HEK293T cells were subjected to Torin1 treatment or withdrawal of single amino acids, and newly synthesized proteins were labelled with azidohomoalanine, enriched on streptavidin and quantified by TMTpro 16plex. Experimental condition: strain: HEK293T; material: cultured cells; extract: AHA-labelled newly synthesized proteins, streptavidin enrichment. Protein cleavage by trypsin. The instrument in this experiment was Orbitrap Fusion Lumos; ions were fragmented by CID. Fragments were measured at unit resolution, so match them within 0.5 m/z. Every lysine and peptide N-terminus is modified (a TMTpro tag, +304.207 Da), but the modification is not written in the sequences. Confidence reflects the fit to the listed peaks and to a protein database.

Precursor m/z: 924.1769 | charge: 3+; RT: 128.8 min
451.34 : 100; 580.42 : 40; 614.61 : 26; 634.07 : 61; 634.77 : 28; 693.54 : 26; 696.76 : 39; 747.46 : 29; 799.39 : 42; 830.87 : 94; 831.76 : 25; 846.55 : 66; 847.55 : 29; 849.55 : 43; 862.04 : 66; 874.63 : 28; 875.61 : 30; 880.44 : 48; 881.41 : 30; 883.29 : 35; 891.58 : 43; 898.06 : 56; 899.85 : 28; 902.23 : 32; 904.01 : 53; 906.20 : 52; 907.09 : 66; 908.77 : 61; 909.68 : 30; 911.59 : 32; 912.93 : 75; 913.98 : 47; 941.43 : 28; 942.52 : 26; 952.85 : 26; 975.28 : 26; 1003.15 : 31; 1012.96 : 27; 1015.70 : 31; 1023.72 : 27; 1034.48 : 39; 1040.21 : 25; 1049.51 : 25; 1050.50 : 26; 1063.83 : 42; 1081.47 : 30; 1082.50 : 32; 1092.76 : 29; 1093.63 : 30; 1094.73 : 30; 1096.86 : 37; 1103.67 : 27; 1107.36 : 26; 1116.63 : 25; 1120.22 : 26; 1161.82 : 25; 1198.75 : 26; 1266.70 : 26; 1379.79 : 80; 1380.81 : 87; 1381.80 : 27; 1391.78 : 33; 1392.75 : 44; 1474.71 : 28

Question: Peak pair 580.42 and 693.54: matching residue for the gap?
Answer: The spacing of 113.12 matches leucine or isoleucine (L/I), whose residue mass is 113.08.

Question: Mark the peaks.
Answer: y1 = 451.34, y2 = 580.42, y3 = 693.54, y9 = 1391.78, y9(2+) = 696.76, y14(2+) = 1012.96, b4 = 747.46, b5 = 846.55, b7 = 1103.67, b8 = 1266.70, b9 = 1379.79, b14(2+) = 975.28, y16-H2O(2+) = 1116.63, b5 isotope = 847.55

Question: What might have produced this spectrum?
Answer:
- SELLVEQYLPLTEEELEK (confidence 0.99)